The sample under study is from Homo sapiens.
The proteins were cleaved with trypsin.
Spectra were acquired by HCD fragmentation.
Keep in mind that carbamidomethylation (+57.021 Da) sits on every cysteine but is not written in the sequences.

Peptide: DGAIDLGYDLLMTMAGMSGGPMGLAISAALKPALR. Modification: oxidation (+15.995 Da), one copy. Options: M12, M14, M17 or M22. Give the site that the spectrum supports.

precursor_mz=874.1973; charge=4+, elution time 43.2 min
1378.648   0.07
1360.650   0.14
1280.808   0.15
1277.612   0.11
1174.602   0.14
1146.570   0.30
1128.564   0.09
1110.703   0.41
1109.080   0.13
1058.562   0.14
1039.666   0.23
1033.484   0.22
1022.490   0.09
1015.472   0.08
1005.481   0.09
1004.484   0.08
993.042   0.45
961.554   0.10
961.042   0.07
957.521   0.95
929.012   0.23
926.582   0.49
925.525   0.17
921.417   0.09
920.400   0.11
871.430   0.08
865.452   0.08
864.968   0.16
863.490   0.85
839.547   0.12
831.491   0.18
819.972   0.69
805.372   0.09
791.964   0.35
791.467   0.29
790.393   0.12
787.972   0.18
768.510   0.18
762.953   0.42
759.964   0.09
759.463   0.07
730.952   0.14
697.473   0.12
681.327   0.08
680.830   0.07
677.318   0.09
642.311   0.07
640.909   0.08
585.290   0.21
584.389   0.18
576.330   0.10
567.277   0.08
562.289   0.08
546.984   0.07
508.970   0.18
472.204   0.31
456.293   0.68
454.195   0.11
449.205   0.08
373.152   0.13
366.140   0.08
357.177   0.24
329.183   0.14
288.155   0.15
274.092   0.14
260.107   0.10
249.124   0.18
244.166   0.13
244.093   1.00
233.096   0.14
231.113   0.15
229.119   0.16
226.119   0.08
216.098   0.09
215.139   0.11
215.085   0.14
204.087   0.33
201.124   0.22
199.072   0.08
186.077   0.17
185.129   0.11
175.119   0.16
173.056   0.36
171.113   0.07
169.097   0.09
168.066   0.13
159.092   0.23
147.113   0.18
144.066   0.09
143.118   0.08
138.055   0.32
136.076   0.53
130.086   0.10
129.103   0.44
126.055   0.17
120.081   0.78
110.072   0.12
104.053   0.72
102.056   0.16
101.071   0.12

The peptide is DGAIDLGYDLLMTMAGMSGGPM[Oxidation]GLAISAALKPALR; the site is M22. The ions y(15)^2 at 762.953, y(17)^2 at 819.972 and y(18)^2 at 863.490 fit M22 and not M17. y(17)^2 at 819.972, y(18)^2 at 863.490 and y(20)^2 at 957.521 will fit M22 but will not fit M14. The assignment to M22 agrees with y(17)^2 at 819.972, y(18)^2 at 863.490 and y(20)^2 at 957.521, while the assignment to M12 does not.

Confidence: 99%
Identified fragments: 175.119 is y(1) | 456.293 is y(4) | 584.389 is y(5) | 697.473 is y(6) | 768.510 is y(7) | 839.547 is y(8) | 926.582 is y(9) | 1039.666 is y(10) | 1110.703 is y(11) | 1280.808 is y(13) | 640.909 is y(13)^2 | 762.953 is y(15)^2 | 508.970 is y(15)^3 | 791.467 is y(16)^2 | 819.972 is y(17)^2 | 546.984 is y(17)^3 | 863.490 is y(18)^2 | 929.012 is y(19)^2 | 957.521 is y(20)^2 | 993.042 is y(21)^2 | 1058.562 is y(22)^2 | 1109.080 is y(23)^2 | 1174.602 is y(24)^2 | 173.056 is b(2) | 244.093 is b(3) | 357.177 is b(4) | 472.204 is b(5) | 585.290 is b(6) | 642.311 is b(7) | 805.372 is b(8) | 920.400 is b(9) | 1033.484 is b(10) | 1146.570 is b(11) | 1277.612 is b(12) | 1378.648 is b(13) | 730.952 is y(15)-CH4SO^2 | 759.463 is y(16)-CH4SO^2 | 787.972 is y(17)-CH4SO^2 | 831.491 is y(18)-CH4SO^2 | 925.525 is y(20)-CH4SO^2 | 961.042 is y(21)-CH4SO^2 | 454.195 is b(5)-H2O | 567.277 is b(6)-H2O | 1015.472 is b(10)-H2O | 1128.564 is b(11)-H2O | 1360.650 is b(13)-H2O | 216.098 is a(3) | 329.183 is a(4) | 143.118 is internal LG-CO | 169.097 is internal PA | 171.113 is internal LG | 185.129 is internal AI | 201.124 is internal IS | 215.085 is internal MT-H2O | 229.119 is internal ID | 233.096 is internal MT | 260.107 is internal MAG | 449.205 is internal DLGY | 104.053 is imm. M | 136.076 is imm. Y | 759.964 is y(16)-CH4SO^2+i | 791.964 is y(16)^2+i